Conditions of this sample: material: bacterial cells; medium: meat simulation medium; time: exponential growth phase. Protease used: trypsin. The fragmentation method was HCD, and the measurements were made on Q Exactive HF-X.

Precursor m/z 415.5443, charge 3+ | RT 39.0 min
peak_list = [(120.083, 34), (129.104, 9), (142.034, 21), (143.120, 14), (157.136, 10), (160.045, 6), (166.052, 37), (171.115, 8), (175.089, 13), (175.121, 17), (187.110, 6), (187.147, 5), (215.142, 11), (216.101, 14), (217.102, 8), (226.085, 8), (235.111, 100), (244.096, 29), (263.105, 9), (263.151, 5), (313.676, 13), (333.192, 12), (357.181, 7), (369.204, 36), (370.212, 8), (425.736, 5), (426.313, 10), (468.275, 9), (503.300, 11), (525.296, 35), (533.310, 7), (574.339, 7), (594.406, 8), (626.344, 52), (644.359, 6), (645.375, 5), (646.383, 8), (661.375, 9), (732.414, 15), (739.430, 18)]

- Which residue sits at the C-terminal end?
  Arginine, symbol R.

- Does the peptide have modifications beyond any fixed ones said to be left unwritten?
  No, there is none to report.

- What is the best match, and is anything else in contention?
  DFNEITGVGHR
Est. probability: 0.99

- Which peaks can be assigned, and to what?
  235.111 = a2, 626.344 = y6, 369.204 = y3, 525.296 = y5, 120.083 = imm(F), 244.096 = NE internal, 739.430 = y7, 175.121 = y1, 216.101 = NE-CO internal, 313.676 = y6++, 215.142 = IT internal, 468.275 = y4, 263.105 = b2, 226.085 = NE-H2O internal, 357.181 = NEI internal, 187.147 = IT-CO internal, 263.151 = y5++, 425.736 = y8-H2O++

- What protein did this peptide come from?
  Acetate kinase (ackA, A0AB35FXS6, Leuconostoc gelidum), residues 102 to 112; number of other genes with the same peptide: 1.

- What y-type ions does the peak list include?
  y1, y3, y4, y5, y6 and y7.